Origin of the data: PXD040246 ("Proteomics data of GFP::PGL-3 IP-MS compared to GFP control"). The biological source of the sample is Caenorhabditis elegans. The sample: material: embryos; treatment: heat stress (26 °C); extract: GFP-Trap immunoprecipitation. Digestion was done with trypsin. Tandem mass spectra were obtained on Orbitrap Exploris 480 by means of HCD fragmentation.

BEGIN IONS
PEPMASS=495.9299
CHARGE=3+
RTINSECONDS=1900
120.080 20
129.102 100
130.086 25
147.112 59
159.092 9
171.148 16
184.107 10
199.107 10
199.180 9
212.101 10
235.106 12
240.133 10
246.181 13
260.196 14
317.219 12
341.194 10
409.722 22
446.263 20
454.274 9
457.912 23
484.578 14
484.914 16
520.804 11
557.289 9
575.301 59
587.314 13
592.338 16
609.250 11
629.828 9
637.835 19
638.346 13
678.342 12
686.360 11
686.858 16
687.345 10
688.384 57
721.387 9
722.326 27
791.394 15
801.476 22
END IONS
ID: NPTDEKIIEEAVK, probability 99%
Mods: none
Molecular formula: C64H108N16O24
Theoretical neutral mass: 1484.7722 Da
Matched intensity: 64%
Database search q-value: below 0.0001
Species: Caenorhabditis elegans
Precursor neutral mass: 1484.768 Da
Assigned peaks:
129.102 y1-H2O
130.086 y1-NH3
147.112 y1
184.107 a2
199.107 int PT
212.101 b2
246.181 y2
317.219 y3
446.263 y4
457.912 y12+++
520.804 y9-H2O++
557.289 y5-H2O
575.301 y5
587.314 y10++
637.835 y11++
686.360 y12++
686.858 y12++ M+1
688.384 y6
801.476 y7